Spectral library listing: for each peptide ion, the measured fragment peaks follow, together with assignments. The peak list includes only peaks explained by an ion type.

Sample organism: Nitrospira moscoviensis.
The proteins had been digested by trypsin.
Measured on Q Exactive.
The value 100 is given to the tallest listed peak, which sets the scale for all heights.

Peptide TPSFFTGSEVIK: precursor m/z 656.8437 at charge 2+
102.056 15 imm(E)
120.081 74 imm(F)
129.103 100 y1-18
130.087 30 y1-17
147.113 56 y1
157.098 15 internal PS-28
167.081 11 internal PS-18
171.113 55 a2
181.098 7 b2-18
185.092 22 internal PS
199.108 47 b2
207.113 30 internal SF-28
235.109 9 internal SF
260.197 22 y2
268.130 20 b3-18
286.140 16 b3
314.148 11 internal PSF-18
332.162 7 internal PSF
359.267 8 y3
375.153 7 internal TGSE
415.198 8 b4-18
632.364 19 y6
733.410 31 y7
880.477 31 y8
1027.547 14 y9
1114.576 23 y10
Confidence: high, 99%

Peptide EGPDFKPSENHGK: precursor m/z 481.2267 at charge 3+
102.055 8 a1
110.071 15 imm(H)
120.080 32 imm(F)
129.102 100 y1-18
130.086 9 y1-17
147.113 12 y1
169.060 12 b2-18
204.133 11 y2
266.113 12 b3-18
270.109 5 internal GPD
341.192 4 y3
360.153 5 internal PDF
381.138 8 b4-18
384.684 9 y7^2+
419.203 8 y11^3+
419.540 9 y11^3+ isotope
440.216 5 y8-17^2+
448.732 5 y8^2+
522.265 4 y9^2+
671.305 8 y6
750.346 8 y7-18
751.332 9 y7-17
768.357 38 y7
Confidence: high, 99%

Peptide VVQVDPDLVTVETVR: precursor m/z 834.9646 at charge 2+
171.150 37 a2
175.119 10 y1
183.113 12 internal VT-18
185.092 1 internal DP-28
199.145 29 b2
200.139 16 internal VQ-28
201.123 2 internal VT
213.087 11 internal DP
228.135 23 internal VQ
274.187 2 y2
299.209 2 a3
309.192 1 b3-18
326.171 6 internal PDL
327.203 51 b3
328.115 4 internal DPD
343.162 17 internal QVD
375.236 7 y3
426.276 3 b4
441.200 2 internal DPDL
442.232 3 internal VQVD
504.278 7 y4
526.290 2 internal PDLVT
541.299 3 b5
603.347 4 y5
704.395 19 y6
726.891 4 y13-18^2+
803.463 14 y7
916.548 23 y8
1031.574 6 y9
1110.613 2 y10-18
1128.628 100 y10
1225.650 1 y11-18
1226.636 2 y11-17
1243.656 29 y11
1342.724 14 y12
1453.753 3 y13-17
1470.789 2 y13
Confidence: high, 99%